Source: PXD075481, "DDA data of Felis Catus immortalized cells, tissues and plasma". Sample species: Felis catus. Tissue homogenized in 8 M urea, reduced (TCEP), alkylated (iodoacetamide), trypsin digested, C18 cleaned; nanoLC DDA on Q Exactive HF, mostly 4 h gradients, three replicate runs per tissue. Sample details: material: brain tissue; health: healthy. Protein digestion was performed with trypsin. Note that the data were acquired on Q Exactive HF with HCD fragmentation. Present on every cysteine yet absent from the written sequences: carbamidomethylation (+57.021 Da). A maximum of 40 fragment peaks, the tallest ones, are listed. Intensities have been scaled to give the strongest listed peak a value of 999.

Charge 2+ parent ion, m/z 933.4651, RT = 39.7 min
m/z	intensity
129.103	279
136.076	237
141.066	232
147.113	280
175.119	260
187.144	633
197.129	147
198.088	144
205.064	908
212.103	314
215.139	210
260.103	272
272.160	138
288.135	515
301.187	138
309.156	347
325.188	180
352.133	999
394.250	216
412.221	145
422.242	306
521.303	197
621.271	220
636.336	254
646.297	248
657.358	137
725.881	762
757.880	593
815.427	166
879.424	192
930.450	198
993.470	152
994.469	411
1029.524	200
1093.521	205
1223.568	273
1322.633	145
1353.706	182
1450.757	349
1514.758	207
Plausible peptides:
1) M[Oxidation]GFPPNIVDSAAENM[Oxidation]IK, 0.90
Mods: oxidation on M1 and oxidation on M15
Chemical formula: C80H128N20O27S2
Monoisotopic mass: 1864.8699 Da
Intensity explained: 62%
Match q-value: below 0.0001
Protein: Succinate--CoA ligase [ADP-forming] subunit beta, mitochondrial (SUCLA2, A0ABI7ZC75)
Precursor neutral mass: 1864.916 Da
Stretches of unproven order: M1-G2, P4-I7, V8-D9, S10-I16
Labelled peaks:
- 147.113: y1
- 879.424: y8
- 1093.521: y10
- 1514.758: y14
- 757.880: y14++
- 205.064: b2
- 352.133: b3
- 129.103: y1-H2O
- 657.358: y6-CH4SO
- 815.427: y8-CH4SO
- 930.450: y9-CH4SO
- 1029.524: y10-CH4SO
- 1353.706: y13-CH4SO
- 1450.757: y14-CH4SO
- 725.881: y14-CH4SO++
- 141.066: b2-CH4SO
- 288.135: b3-CH4SO
- 309.156: PPN internal
- 325.188: PNI internal
- 422.242: PPNI internal
- 636.336: PPNIVD internal